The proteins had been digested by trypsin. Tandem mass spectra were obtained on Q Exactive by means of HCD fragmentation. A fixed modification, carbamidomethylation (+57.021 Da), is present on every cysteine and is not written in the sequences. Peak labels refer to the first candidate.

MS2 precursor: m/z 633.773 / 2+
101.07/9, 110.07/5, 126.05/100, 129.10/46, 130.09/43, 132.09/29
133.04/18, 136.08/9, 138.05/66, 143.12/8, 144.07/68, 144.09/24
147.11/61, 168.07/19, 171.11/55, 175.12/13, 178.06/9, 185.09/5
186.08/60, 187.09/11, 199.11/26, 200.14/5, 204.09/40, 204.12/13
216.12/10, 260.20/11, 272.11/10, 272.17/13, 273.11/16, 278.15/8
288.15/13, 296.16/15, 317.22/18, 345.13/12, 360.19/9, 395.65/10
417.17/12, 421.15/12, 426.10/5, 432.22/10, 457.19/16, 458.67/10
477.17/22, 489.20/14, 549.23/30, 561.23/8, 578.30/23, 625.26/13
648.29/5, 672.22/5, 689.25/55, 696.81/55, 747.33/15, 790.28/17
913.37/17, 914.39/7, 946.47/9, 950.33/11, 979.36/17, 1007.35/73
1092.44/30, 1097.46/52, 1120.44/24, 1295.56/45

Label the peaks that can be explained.
129.10 is y1-H2O; 130.09 is y1-NH3; 133.04 is imm(C(cam)); 147.11 is y1; 260.20 is y2; 317.22 is y3; 395.65 is b6++; 477.17 is b3; 578.30 is y5; 625.26 is prec-NH3++; 672.22 is b5-NH3; 689.25 is b5; 950.33 is b7; 979.36 is a8; 1007.35 is b8; 1092.44 is y9-H2O; 1120.44 is b9

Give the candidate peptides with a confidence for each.
RCCPDTCGIK [99%]

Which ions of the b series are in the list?
b3, b5, b6, b7, b8 and b9.

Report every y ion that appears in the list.
y1, y2, y3 and y5.

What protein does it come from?
Antileukoproteinase (SLPI, P03973, Homo sapiens), residues 62 to 71.